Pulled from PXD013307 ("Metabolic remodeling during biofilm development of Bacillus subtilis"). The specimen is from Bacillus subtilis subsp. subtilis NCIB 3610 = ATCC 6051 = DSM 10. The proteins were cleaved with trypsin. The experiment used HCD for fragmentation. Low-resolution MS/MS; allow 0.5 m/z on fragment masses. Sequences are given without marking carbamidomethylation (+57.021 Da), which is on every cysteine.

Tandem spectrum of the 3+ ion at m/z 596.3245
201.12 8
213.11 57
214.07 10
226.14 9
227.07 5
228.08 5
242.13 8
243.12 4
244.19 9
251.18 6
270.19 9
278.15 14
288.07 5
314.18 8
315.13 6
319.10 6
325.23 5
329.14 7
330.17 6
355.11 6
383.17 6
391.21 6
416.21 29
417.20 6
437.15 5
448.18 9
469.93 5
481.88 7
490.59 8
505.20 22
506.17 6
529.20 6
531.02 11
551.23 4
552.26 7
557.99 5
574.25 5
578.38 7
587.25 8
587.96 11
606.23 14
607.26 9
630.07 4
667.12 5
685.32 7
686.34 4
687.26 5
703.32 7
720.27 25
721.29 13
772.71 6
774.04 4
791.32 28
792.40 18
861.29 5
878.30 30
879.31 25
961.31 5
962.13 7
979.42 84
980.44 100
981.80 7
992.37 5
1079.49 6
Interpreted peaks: y3 319.10 | y4 416.21 | y5 529.20 | y14 2+ 772.71 | b2 244.19 | b6 685.32 | b9 2+ 505.20 | b11 2+ 630.07 | b13 3+ 490.59 | b2-H2O 226.14 | b3-H2O 325.23 | y4 isotope 417.20
Peptide candidates:
- DKVQTLHGEIHIPGDK: 0.90
Mods: none; Theoretical neutral mass: 1785.9373 Da; Mass error: +8.0 ppm; Cleavages seen: 6 of 15; Protein: 3-phosphoshikimate 1-carboxyvinyltransferase (aroA, P20691); Precursor neutral mass: 1785.952 Da; Stretches of unproven order: D1-K2, V3-L6, H7-E9, I10-H11, G14-K16